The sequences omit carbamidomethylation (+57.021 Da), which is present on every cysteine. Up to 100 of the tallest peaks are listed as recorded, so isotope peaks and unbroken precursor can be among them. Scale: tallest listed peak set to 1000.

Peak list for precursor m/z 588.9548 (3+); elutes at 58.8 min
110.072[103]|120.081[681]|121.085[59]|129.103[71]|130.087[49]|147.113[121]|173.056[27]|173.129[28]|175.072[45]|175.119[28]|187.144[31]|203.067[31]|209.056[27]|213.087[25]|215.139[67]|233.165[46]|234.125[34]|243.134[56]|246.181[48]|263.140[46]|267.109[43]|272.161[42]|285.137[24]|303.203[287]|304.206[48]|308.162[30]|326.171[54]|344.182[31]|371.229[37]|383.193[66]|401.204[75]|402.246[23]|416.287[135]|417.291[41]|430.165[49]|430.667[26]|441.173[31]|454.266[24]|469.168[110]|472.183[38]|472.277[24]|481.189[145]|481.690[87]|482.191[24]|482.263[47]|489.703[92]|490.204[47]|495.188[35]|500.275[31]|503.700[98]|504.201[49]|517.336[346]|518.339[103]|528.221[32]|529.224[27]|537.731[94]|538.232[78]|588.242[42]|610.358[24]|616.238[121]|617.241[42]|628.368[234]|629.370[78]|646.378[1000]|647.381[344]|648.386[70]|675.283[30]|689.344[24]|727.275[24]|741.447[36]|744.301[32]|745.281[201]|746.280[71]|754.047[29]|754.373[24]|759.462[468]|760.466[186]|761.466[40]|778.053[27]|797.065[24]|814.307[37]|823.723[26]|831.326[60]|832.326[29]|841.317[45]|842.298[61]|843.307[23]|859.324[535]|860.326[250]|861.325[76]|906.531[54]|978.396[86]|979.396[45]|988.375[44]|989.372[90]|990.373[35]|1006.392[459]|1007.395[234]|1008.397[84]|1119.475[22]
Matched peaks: 147.11 (y1 +K), 246.18 (y2 +V), 303.20 (y3 +G), 416.29 (y4 +I), 517.34 (y5 +T), 646.38 (y6 +E), 759.46 (y7 +L), 906.53 (y8 +F), 203.07 (b2 +DS), 469.17 (b4 +Q(deam)H), 616.24 (b5 +F), 745.28 (b6 +E), 859.32 (b7 +N), 430.17 (b7^2), 1006.39 (b8 +F), 503.70 (b8^2), 1119.48 (b9 +L), 675.28 (b11^2 +ET), 129.10 (y1-H2O), 130.09 (y1-NH3), 628.37 (y6-H2O), 741.45 (y7-H2O), 371.23 (y7-H2O^2), 727.28 (b6-H2O), 841.32 (b7-H2O), 842.30 (b7-NH3), 988.38 (b8-H2O), 989.37 (b8-NH3), 495.19 (b8-NH3^2), 175.07 (a2), 441.17 (a4), 588.24 (a5), 831.33 (a7), 978.40 (a8), 187.14 (int TI-CO), 215.14 (int TI), 243.13 (int LE), 267.11 (int Q(deam)H), 272.16 (int TIG), 285.14 (int HF), 326.17 (int LET-H2O), 344.18 (int LET), 401.20 (int ETIG), 528.22 (int HFEN), 538.23 (int FENF), 110.07 (imm H), 120.08 (imm F), 121.09 (imm F iso1), 304.21 (y3 iso1), 417.29 (y4 iso1), 430.67 (b7^2 iso1), 504.20 (b8^2 iso1), 518.34 (y5 iso1), 617.24 (b5 iso1), 629.37 (y6-H2O iso1), 647.38 (y6 iso1), 648.39 (y6 iso2), 746.28 (b6 iso1), 760.47 (y7 iso1), 761.47 (y7 iso2), 832.33 (a7 iso1), 843.31 (b7-NH3 iso1), 860.33 (b7 iso1), 861.33 (b7 iso2), 979.40 (a8 iso1), 990.37 (b8-NH3 iso1), 1007.40 (b8 iso1), 1008.40 (b8 iso2)
Candidates:
#1 DSQ(deam)HFENFLETIGVK: secure
Molecular formula: C79H117N19O27; Protein's organism: Homo sapiens; Order not fixed by the main ion series: D1-S2, Q3-H4

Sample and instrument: The origin of the sample is Homo sapiens. Cleaved with trypsin. The data were collected using HCD fragmentation.